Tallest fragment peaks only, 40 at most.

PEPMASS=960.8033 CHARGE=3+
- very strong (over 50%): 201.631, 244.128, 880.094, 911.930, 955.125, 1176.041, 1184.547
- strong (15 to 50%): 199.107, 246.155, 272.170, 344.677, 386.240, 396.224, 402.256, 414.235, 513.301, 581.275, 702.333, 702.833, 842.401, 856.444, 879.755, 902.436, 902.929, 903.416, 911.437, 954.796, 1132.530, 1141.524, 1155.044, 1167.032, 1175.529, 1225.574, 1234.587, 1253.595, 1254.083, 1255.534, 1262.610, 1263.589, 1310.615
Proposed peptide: SGVLGVSGLSSDFRDIEAAMAEGNDRAR
Confidence: 0.90
Monoisotopic mass: 2879.3832 Da; Share of listed intensity explained: 70%; Backbone bonds with an ion: 9 of 27; Source protein: Acetate kinase (ackA, Q2RJY3); Position in protein: 271-298; Species: Moorella thermoacetica
Fragment assignments:
* 201.631 = y3++
* 244.128 = b3
* 246.155 = y2
* 344.677 = y6++
* 386.240 = a5
* 396.224 = b5-H2O
* 402.256 = y3
* 414.235 = b5
* 513.301 = b6
* 581.275 = y11++
* 702.333 = y13++
* 702.833 = y13++ M+1
* 879.755 = y25+++
* 880.094 = y25+++ M+1
* 902.436 = y16-H2O++
* 902.929 = y16-NH3++
* 911.437 = y16++
* 954.796 = p-H2O+++
* 955.125 = p-NH3+++
* 1176.041 = y22-NH3++
* 1184.547 = y22++
* 1225.574 = y23-NH3++
* 1253.595 = y24-H2O++
* 1254.083 = y24-NH3++
* 1310.615 = y25-NH3++

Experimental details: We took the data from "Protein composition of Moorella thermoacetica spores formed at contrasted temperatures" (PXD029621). Organism(s): Moorella thermoacetica ATCC 39073. The sample: strain: ATCC 39073; material: spores; treatment: sporulation at 55 °C; medium: meat liver agar; extract: total spore protein extract. Digestion protease: trypsin. Spectra were acquired by HCD fragmentation; the instrument was Exactive Plus.